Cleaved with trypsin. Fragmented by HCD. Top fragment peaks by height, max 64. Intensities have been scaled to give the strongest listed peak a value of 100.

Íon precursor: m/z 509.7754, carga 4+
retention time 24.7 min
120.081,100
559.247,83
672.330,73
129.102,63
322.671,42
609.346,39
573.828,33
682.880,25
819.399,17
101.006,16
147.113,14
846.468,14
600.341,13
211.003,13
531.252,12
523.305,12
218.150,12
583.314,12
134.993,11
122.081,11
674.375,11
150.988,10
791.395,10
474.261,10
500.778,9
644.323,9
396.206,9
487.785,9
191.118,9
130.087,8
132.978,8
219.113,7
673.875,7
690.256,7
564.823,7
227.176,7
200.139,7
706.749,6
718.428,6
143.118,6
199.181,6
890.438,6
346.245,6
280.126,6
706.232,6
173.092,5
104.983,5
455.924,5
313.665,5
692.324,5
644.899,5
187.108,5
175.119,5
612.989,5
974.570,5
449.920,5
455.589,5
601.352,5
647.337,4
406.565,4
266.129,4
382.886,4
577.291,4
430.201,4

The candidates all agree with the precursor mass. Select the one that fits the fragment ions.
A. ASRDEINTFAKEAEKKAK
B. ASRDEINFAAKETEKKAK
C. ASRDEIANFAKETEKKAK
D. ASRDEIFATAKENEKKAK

ASRDEIFATAKENEKKAK (D). Matched ions (b and y): 9 for A, 9 for B, 9 for C and 19 for D.

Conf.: 0.99
Annotated peaks: imm(F) (120.081), y1-H2O (129.102), y1-NH3 (130.087), y1 (147.113), internal AT (173.092), internal FA-CO (191.118), y2-H2O (200.139), y2 (218.150), internal FA (219.113), b5(2+) (280.126), y3 (346.245), y10(3+) (382.886), y11(3+) (406.565), b4 (430.201), y12(3+) (455.589), y12(3+) iso1 (455.924), y8(2+) (487.785), y9(2+) (523.305), a5 (531.252), b5 (559.247), y10-H2O(2+) (564.823), y10(2+) (573.828), y11-H2O(2+) (600.341), y11(2+) (609.346), b6 (672.330), y12-H2O(2+) (673.875), y12-H2O(2+) iso1 (674.375), y12(2+) (682.880), b7 (819.399), y7 (846.468), b8 (890.438), y8 (974.570)